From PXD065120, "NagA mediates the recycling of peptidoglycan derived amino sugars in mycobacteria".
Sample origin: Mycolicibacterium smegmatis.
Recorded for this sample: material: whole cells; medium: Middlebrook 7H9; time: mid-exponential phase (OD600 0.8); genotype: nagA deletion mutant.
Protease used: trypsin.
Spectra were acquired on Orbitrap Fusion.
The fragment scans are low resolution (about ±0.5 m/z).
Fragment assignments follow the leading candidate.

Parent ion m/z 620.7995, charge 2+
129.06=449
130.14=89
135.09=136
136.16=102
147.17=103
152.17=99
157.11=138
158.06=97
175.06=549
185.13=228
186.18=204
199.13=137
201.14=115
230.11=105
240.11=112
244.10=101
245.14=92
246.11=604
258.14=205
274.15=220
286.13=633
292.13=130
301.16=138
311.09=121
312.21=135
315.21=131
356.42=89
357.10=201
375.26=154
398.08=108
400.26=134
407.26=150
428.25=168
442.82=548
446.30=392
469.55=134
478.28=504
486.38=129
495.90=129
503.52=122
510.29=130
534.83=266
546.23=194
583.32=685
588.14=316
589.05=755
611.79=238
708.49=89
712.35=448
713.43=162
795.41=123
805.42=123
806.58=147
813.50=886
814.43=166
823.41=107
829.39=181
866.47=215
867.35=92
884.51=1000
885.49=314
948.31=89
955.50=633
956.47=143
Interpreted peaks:
y1-H2O 157.11
y1 175.06
y2 246.11
a3 258.14
b3 286.13
b4 357.10
y3 375.26
a5 400.26
y7 2+ 407.26
b5 428.25
y8 2+ 442.82
y4 446.30
y9 2+ 478.28
y10 2+ 534.83
y5 583.32
prec-H2O 2+ 611.79
y6 712.35
y6 iso1 713.43
b8 795.41
y7 813.50
y7 iso1 814.43
b9 866.47
b9 iso1 867.35
y8 884.51
y8 iso1 885.49
y9 955.50
y9 iso1 956.47
Ranking: {"GDLAATEHAEAR": "99%"}
Chemical formula: C50H81N17O20 | Error: +0.1 ppm | Intensity explained: 62% | Taxon: Mycolicibacterium smegmatis | Measured neutral mass: 1239.584 Da | Order not shown by the fragments: G1-D2